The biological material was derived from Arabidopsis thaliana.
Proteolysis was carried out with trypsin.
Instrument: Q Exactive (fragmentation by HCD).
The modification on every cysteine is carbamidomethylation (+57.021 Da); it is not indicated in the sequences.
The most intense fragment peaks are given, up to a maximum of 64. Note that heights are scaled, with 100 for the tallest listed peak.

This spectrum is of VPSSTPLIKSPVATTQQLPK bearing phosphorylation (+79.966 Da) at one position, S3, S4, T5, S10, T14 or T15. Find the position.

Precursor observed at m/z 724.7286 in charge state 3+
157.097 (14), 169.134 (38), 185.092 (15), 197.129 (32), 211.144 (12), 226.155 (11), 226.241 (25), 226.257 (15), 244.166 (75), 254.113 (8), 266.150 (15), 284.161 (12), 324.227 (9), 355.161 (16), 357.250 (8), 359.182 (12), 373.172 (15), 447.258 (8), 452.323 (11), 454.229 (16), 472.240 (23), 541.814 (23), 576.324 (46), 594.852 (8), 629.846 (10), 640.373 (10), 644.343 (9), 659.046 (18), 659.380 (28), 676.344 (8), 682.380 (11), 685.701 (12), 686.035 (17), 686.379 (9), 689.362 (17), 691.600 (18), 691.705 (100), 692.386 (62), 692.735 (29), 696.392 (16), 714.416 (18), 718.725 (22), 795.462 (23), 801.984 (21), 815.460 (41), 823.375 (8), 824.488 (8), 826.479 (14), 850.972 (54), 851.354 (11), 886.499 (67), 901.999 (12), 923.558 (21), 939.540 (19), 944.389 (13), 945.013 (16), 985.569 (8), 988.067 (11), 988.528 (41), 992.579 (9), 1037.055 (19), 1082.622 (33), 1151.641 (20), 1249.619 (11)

Modification at S10 explains y7 at 815.460, y8 at 886.499 and y10 at 1082.622; modification at T14 does not. The evidence from b5 at 472.240, y15 2+ at 850.972 and b9 at 923.558 fits S10 and not T5. Placement on S10 fits y7 at 815.460, y8 at 886.499 and y10 at 1082.622; placement on T15 does not. The modification is on S10: VPSSTPLIKS[Phospho]PVATTQQLPK.

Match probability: 99%
Peak identities: 244.166 -> y2; 357.250 -> y3; 714.416 -> y6; 815.460 -> y7; 886.499 -> y8; 985.569 -> y9; 1082.622 -> y10; 541.814 -> y10 2+; 1249.619 -> y11; 689.362 -> y12 2+; 850.972 -> y15 2+; 945.013 -> y17 2+; 988.528 -> y18 2+; 1037.055 -> y19 2+; 691.705 -> y19 3+; 197.129 -> b2; 284.161 -> b3; 472.240 -> b5; 682.380 -> b7; 795.462 -> b8; 923.558 -> b9; 226.155 -> y2-H2O; 1151.641 -> y11-H3PO4; 576.324 -> y11-H3PO4 2+; 640.373 -> y12-H3PO4 2+; 801.984 -> y15-H3PO4 2+; 939.540 -> y18-H3PO4 2+; 988.067 -> y19-H3PO4 2+; 266.150 -> b3-H2O; 454.229 -> b5-H2O; 992.579 -> b10-H3PO4; 594.852 -> b12-H3PO4 2+; 169.134 -> a2; 718.725 -> precursor-H2O 3+; 157.097 -> PS-CO internal; 185.092 -> PS internal; 211.144 -> PL internal; 324.227 -> PLI internal; 373.172 -> PSST internal; 452.323 -> PLIK internal